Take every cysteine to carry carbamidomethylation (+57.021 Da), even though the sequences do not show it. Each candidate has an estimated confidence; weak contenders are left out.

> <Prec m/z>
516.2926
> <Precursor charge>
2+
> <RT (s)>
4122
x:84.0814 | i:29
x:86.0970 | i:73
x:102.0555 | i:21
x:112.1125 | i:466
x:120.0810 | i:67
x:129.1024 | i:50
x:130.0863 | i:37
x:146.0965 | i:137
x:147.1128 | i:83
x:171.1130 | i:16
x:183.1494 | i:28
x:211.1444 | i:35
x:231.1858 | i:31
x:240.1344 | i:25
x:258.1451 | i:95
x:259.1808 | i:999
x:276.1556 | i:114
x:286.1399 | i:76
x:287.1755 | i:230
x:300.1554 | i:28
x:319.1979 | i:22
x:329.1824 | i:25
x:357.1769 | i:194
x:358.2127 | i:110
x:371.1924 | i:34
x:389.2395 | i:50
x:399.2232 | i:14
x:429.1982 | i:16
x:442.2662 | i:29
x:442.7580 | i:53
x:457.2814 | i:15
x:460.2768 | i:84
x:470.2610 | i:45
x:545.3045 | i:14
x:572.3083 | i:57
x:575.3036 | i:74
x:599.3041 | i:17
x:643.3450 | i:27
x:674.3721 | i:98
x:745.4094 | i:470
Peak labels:
ion	m/z
y1 +K	147.1128
y2 +E	276.1556
y3 +I	389.2395
y4 +A	460.2768
y5 +D	575.3036
y6 +V	674.3721
y7 +A	745.4094
b2 +(+26.02)-FL	287.1755
b3 +A	358.2127
b4 +V	457.2814
b5 +D	572.3083
b6 +A	643.3450
y1-H2O	129.1024
y1-NH3	130.0863
y2-H2O	258.1451
y4-H2O	442.2662
a1	146.0965
a2	259.1808
int. AV	171.1130
int. AVD	286.1399
int. DAI	300.1554
int. AVDA	357.1769
int. LAVD	399.2232
int. DAIE	429.1982
Imm-K-NH3	84.0814
Imm-L/I	86.0970
Imm-E	102.0555
Imm-F	120.0810
Proposed peptide: (+26.02)-FLAVDAIEK
Chance of being right: 0.80
Measured neutral mass: 1030.571 Da

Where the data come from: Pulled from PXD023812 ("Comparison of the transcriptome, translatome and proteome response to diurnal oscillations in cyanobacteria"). Taxon: Synechocystis sp. PCC 6803 substr. GT-I. enzyme=trypsin. These are HCD spectra acquired on Q Exactive HF.